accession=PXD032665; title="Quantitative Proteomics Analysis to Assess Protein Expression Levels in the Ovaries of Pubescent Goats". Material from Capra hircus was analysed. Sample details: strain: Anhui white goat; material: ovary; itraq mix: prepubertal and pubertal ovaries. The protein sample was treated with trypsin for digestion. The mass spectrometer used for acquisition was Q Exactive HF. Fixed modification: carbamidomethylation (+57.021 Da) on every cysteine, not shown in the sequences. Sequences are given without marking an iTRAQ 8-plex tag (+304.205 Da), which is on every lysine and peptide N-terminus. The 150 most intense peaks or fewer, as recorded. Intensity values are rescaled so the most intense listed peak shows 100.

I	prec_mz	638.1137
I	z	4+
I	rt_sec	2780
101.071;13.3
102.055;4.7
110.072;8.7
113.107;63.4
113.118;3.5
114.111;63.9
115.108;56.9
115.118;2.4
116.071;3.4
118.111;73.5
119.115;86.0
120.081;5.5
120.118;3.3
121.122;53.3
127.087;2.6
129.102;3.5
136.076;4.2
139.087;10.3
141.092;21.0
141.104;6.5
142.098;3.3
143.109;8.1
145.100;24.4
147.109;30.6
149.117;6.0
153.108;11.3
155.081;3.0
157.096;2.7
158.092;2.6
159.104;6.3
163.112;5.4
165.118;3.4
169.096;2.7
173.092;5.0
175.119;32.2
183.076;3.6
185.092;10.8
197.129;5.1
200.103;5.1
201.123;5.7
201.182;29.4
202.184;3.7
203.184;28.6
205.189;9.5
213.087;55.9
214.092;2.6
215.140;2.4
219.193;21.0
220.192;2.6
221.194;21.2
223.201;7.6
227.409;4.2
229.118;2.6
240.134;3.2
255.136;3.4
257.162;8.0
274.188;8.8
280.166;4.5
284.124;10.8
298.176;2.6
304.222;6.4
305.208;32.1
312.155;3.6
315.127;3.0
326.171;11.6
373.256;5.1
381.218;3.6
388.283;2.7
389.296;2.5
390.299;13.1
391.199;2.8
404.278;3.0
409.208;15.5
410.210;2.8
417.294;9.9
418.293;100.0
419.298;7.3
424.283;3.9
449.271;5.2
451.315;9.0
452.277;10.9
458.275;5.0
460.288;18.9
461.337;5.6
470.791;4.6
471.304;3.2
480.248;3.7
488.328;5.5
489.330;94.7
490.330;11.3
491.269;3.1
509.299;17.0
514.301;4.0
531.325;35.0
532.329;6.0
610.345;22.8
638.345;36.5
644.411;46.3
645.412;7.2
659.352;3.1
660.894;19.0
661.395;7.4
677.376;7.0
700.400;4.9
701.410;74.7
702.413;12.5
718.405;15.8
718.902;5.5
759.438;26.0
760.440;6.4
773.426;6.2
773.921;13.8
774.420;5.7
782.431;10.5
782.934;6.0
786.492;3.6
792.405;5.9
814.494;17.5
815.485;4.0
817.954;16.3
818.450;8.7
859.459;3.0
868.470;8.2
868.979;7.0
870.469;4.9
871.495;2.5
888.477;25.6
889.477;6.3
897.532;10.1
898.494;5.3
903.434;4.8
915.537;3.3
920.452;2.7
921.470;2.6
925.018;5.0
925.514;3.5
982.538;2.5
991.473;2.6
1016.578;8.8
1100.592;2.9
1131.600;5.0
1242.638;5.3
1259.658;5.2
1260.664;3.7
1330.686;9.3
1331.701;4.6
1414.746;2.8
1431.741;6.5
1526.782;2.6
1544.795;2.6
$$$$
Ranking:
1) IAPDLTAQDKEDIASVVR: secure
Chemical formula: C97[13C]14H189N29[15N]2O36 | Calculated monoisotopic mass: 2548.4322 Da | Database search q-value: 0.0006 | Stretches of unproven order: none
Peaks accounted for:
418.293  b(1)
489.330  b(2)
119.115  tag reporter
701.410  b(4)
118.111  tag reporter
114.111  tag reporter
113.107  tag reporter
115.108  tag reporter
213.087  internal PD
121.122  tag reporter
644.411  y(6)
531.325  y(5)
175.119  y(1)
759.438  y(7)
888.477  y(8)
660.894  y(9)++
460.288  y(4)
814.494  b(5)
817.954  y(12)++
718.405  y(10)++
773.921  y(11)-NH3++
101.071  imm. Q
390.299  a(1)
702.413  b(4) 13C
326.171  internal PDL
490.330  b(2) 13C
284.124  internal APD
185.092  internal PD-CO
782.431  y(11)++
897.532  b(6)-H2O
274.188  y(2)
818.450  y(12)++ 13C
868.470  y(13)++
257.162  y(2)-NH3
661.395  y(9)++ 13C
419.298  b(1) 13C
645.412  y(6) 13C
677.376  internal DKE
868.979  y(13)++ 13C
141.104  internal AP-CO
760.440  y(7) 13C
889.477  y(8) 13C
773.426  y(11)-H2O++
782.934  y(11)++ 13C
532.329  y(5) 13C
792.405  internal DKED
774.420  y(11)-NH3++ 13C
201.123  internal DL-CO
461.337  a(2)
718.902  y(10)++ 13C
197.129  internal LT-H2O
200.103  internal AQ
373.256  y(3)
173.092  internal TA
925.018  y(14)++
870.469  y(8)-H2O
102.055  imm. E
514.301  y(5)-NH3
113.118  tag reporter
925.514  y(14)++ 13C
915.537  b(6)
120.118  tag reporter
155.081  internal TA-H2O
859.459  y(13)-H2O++
169.096  internal AP
214.092  internal PD 13C
229.118  internal DL
158.092  y(1)-NH3
982.538  y(15)++
115.118  tag reporter
215.140  internal LT